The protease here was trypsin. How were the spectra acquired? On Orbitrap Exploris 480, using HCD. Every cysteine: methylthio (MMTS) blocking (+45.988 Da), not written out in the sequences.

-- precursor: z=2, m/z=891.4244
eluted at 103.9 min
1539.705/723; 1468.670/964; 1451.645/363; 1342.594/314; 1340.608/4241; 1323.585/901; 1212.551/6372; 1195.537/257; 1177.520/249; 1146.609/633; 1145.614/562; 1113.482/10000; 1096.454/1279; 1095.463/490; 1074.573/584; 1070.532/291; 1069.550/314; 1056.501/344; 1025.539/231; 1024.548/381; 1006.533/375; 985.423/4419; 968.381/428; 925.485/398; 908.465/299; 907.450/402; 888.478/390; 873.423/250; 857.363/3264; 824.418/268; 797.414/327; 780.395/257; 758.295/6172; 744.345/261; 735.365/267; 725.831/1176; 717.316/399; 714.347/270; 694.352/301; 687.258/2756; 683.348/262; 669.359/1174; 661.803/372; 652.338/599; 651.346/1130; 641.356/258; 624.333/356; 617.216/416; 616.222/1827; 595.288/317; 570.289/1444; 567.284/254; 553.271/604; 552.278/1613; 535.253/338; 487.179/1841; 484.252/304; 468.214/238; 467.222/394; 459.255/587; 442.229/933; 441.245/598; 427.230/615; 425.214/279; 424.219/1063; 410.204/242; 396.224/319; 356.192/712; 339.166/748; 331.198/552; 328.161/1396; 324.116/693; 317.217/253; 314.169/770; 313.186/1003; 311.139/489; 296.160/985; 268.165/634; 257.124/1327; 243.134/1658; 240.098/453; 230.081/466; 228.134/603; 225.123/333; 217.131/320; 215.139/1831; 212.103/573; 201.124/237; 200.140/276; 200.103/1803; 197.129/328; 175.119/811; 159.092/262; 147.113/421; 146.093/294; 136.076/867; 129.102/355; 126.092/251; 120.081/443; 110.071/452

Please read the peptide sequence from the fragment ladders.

The 2+ precursor ion, m/z 891.4244, has neutral mass 1780.834 Da.

y fragments, read from the C-terminus, starting with one water and one proton (19.018):
y1 175.119: +156.101 = R
y2 324.116: +148.997 = C(+45.99)
y3 487.179: +163.063 = Y
y4 616.222: +129.043 = E
y5 687.258: +71.036 = A
y6 758.295: +71.037 = A
y7 857.363: +99.068 = V
y8 985.423: +128.060 = Q
y9 1113.482: +128.059 = Q
y10 1212.551: +99.069 = V
y11 1340.608: +128.057 = Q
y12 1468.670: +128.062 = Q
y13 1539.705: +71.035 = A
Beyond the last y ion, up to the whole peptide (MH+): 242.14 = a gap (could be E + L/I, or K + N, in either order)

b series, N-terminal end first, starting from the mass of a proton (1.007):
b2 243.134: +242.127 = a gap (could be E + L/I, or K + N, in either order)
b3 314.169: +71.035 = A
b4 442.229: +128.060 = Q
b5 570.289: +128.060 = Q
b6 669.359: +99.070 = V
b7 797.414: +128.055 = Q
b9 1024.548: +227.134 = a gap (could be A + R, or L/I + N, or Q + V, in either order)

The steps fix [242.127 Da]AQQVQQVAAEYCR, where a mass stands for residues that they leave open.

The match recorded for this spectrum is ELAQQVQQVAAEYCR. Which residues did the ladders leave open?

EL weighs 242.127, for the gap of 242.127.
Whole peptide: calculated 1780.824 Da, measured 1780.834.

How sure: 99%
Peak labels:
* 136.076 = imm. Y
* 175.119 = y1
* 200.103 = int. AQ
* 200.140 = int. QV-CO
* 215.139 = a2
* 225.123 = b2-H2O
* 228.134 = int. QV
* 243.134 = b2
* 257.124 = int. QQ
* 296.160 = b3-H2O
* 313.186 = int. LAQ
* 314.169 = b3
* 324.116 = y2
* 328.161 = int. AQQ
* 356.192 = int. QQV
* 424.219 = b4-H2O
* 427.230 = int. AQQV
* 441.245 = int. LAQQ
* 442.229 = b4
* 484.252 = int. QQVQ
* 487.179 = y3
* 552.278 = b5-H2O
* 570.289 = b5
* 616.222 = y4
* 651.346 = b6-H2O
* 661.803 = y11-H2O^2+
* 669.359 = b6
* 687.258 = y5
* 725.831 = y12-H2O^2+
* 758.295 = y6
* 780.395 = b7-NH3
* 797.414 = b7
* 857.363 = y7
* 985.423 = y8
* 1006.533 = b9-H2O
* 1024.548 = b9
* 1095.463 = y9-H2O
* 1096.454 = y9-NH3
* 1113.482 = y9
* 1212.551 = y10
* 1323.585 = y11-NH3
* 1340.608 = y11
* 1451.645 = y12-NH3
* 1468.670 = y12
* 1539.705 = y13